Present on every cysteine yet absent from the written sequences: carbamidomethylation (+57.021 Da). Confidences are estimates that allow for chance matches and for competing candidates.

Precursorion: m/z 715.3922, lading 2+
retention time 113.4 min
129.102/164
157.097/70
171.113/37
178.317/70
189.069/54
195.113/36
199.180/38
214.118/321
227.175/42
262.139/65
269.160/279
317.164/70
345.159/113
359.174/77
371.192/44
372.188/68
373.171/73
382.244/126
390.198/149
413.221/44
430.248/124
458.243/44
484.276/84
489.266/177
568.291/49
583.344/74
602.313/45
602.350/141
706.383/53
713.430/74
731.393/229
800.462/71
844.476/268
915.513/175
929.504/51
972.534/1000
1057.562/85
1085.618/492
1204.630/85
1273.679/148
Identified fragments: 262.139: y2+ | 390.198: y3+ | 489.266: y4+ | 602.350: y5+ | 731.393: y6+ | 844.476: y7+ | 915.513: y8+ | 972.534: y9+ | 1085.618: y10+ | 1273.679: y12+ | 157.097: b2+ | 214.118: b3+ | 345.159: b4+ | 458.243: b5+ | 372.188: y3-H2O+ | 373.171: y3-NH3+ | 568.291: b7-H2O+ | 129.102: a2+ | 317.164: a4+ | 430.248: a5+ | 706.383: precursor-H2O++ | 171.113: int. LG | 189.069: int. GM | 359.174: int. GMLG | 371.192: int. GAIE
Best match: GVGMLGAIELVQDK (almost certain, 99%)
Modified residues: none | Precursor mass error: +3.6 ppm | Share of listed intensity explained: 78% | Backbone bonds with an ion: 11 of 13 | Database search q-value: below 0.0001
Looks chimeric with: LLFGAESPLLSAGR/2 at m/z 715.90, with 227.175: b2+ | 713.430: y7+ | 800.462: y8+ | 929.504: y9+ | 1057.562: y11+ | 1204.630: y12+

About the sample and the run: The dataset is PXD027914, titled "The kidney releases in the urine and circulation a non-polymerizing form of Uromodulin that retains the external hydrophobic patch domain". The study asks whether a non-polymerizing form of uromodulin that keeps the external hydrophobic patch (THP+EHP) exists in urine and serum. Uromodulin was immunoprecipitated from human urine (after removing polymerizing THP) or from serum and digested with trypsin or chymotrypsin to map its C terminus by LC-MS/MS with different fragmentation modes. Experimental condition: organism: Homo sapiens; method: Orbitrap Fusion Lumos, trypsin digest, EThcD. The enzyme used for digestion was trypsin. Fragment ions were generated by HCD.